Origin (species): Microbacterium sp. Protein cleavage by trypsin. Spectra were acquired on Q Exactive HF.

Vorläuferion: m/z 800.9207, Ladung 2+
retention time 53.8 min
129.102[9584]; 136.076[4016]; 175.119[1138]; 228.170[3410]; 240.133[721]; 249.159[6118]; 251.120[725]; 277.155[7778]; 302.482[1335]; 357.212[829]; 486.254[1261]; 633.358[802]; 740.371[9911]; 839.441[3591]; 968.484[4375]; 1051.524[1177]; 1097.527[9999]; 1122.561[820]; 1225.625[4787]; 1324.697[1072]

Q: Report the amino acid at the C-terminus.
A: Arginine (R).

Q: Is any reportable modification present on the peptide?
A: Modifications to report: none.

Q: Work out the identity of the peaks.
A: immonium Y at 136.076; y1 at 175.119; int. VK at 228.170; a2 at 249.159; b2 at 277.155; int. VKE at 357.212; int. VKEE at 486.254; b5 at 633.358; y6 at 740.371; y7 at 839.441; y8 at 968.484; y9 at 1097.527; y10 at 1225.625; y11 at 1324.697

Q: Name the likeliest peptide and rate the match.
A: LYVKEEVPFYTGR (prob. 99%)